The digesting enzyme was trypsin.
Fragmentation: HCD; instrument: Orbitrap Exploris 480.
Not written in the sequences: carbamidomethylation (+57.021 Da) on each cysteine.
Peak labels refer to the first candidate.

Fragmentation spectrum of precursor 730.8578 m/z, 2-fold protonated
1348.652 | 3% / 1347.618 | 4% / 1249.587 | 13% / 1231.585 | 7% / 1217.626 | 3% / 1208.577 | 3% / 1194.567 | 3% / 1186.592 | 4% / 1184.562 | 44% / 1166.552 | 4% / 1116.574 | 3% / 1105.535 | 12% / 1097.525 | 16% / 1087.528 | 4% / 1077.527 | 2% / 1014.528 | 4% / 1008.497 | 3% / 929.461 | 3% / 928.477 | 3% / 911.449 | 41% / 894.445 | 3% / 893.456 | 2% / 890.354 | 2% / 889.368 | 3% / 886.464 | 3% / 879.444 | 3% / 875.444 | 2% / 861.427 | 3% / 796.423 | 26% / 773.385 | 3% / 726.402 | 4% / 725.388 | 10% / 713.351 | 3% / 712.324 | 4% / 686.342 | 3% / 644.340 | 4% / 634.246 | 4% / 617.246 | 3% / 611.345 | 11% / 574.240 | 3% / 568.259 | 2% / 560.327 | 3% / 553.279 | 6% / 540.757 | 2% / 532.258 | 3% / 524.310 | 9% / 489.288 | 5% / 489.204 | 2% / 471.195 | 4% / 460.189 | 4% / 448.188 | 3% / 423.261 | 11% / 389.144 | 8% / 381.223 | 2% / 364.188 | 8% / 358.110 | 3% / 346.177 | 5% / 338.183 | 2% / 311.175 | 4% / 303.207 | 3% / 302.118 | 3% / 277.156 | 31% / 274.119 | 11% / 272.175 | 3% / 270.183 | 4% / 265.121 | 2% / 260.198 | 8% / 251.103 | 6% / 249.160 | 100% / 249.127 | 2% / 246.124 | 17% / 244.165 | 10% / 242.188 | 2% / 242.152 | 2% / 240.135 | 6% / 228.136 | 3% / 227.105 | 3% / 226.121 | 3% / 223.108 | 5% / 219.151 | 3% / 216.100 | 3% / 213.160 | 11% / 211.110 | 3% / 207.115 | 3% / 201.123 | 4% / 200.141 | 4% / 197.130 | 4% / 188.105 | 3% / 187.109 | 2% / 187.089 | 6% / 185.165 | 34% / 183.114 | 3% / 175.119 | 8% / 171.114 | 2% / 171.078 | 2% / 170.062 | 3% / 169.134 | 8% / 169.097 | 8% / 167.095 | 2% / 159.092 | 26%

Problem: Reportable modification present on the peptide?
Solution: Modifications to report: none.

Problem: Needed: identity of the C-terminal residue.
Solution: Lysine, K.

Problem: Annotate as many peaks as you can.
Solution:
- 249.16: a2
- 1184.56: y10
- 911.45: y8
- 277.16: b2
- 159.09: W immonium
- 796.42: y7
- 246.12: int(SW-CO)
- 1097.53: y9
- 423.26: y3
- 611.35: y5
- 274.12: int(SW)
- 725.39: y6
- 524.31: y4
- 260.20: y2
- 364.19: b3
- 389.14: int(SWD)
- 251.10: int(YS)
- 346.18: b3-H2O
- 223.11: int(YS-CO)
- 1347.62: y11
- 1166.55: y10-H2O
- 532.26: b4-H2O
- 540.76: y9-NH3++
- 265.12: int(TY)
- 242.19: y2-H2O

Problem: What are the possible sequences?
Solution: LYSWDANSTYIK (99%)

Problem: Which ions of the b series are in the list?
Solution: b2 and b3.

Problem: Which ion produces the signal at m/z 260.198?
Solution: The ion observed at m/z 260.198 is y2. It represents the last 2 residues (IK), charge 1+.